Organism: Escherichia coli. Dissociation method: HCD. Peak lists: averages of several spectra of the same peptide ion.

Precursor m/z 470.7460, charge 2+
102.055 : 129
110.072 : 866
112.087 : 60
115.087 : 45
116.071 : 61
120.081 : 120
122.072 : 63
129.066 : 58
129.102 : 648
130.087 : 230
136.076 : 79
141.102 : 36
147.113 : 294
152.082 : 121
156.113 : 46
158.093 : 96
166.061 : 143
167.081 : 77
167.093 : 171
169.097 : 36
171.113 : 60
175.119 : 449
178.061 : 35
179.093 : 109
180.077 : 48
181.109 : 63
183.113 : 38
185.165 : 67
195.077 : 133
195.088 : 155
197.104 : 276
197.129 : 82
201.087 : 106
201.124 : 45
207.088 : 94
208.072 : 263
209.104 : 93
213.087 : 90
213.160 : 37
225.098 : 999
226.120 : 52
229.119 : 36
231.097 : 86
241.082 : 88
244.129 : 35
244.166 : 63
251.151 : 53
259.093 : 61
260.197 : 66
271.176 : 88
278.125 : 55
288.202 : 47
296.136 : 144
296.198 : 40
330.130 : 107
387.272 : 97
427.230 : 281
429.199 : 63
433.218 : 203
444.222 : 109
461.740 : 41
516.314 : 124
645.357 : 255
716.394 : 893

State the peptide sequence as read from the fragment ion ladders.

For the precursor at m/z 470.7460 in charge state 2+, the neutral mass is 939.477 Da.

Stepping through the y ions from the C-terminus, beginning from water plus a proton (19.018):
y1 175.119: +156.101 = R
y2 288.202: +113.083 = L/I
y3 387.272: +99.070 = V
y4 516.314: +129.042 = E
y5 645.357: +129.043 = E
y6 716.394: +71.037 = A
Between the last y ion and the whole peptide (MH+): 224.09 = a mass that would fit H + S

The b series goes from the N-terminus, and its starting value is a proton (1.007):
b2 225.098: +224.091 = a mass that would fit H + S
b3 296.136: +71.038 = A

From these steps alone: {224.091}AEEVLR. Read L as L or I.

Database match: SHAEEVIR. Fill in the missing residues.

224.091: SH, 224.091 by calculation
Calculated mass 939.477 Da; observed 939.477 Da.

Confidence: 0.99
Fragment ions:
b2: 225.098
y6: 716.394
imm. H: 110.072
y1: 175.119
y7^2+: 427.230
a2: 197.104
y5: 645.357
b3: 296.136
imm. E: 102.055
y4: 516.314
int. AEE: 330.130
int. AE: 201.087
y3: 387.272
y1-17: 158.093
b2-18: 207.088
int. HA: 209.104
int. EE-18: 241.082
y2-17: 271.176
int. EE-28: 231.097
int. VI-28: 185.165
int. AEEV: 429.199
int. HA-28: 181.109
int. EE: 259.093
imm. R-17: 112.087
b3-18: 278.125
y2: 288.202
int. EV-28: 201.124
precursor-18^2+: 461.740
int. VI: 213.160
int. EV: 229.119